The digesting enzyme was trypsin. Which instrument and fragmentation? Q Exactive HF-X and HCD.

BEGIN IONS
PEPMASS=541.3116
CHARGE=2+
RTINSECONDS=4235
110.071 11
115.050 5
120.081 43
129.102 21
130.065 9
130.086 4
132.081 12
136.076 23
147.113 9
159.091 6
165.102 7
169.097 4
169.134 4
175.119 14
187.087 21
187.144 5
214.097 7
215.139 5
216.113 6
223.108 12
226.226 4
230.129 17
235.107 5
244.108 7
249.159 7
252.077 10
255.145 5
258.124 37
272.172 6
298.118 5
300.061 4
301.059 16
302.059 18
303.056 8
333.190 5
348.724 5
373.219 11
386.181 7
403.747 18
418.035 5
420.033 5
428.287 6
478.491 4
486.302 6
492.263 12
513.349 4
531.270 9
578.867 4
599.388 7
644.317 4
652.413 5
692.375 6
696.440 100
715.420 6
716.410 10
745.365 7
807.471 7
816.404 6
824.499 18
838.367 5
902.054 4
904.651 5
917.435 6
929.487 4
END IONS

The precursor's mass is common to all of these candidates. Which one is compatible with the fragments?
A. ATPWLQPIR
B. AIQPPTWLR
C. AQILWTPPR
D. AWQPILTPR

D. b and y ions with a match: 1 for A, 1 for B, 2 for C and 10 for D.

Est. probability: 99%
Interpreted peaks:
159.091: imm W
175.119: y1
230.129: a2
255.145: y2-NH3
258.124: b2
272.172: y2
348.724: y6^2
373.219: y3
386.181: b3
403.747: y7-H2O^2
486.302: y4
599.388: y5
692.375: b6-NH3
696.440: y6
807.471: y7-NH3
824.499: y7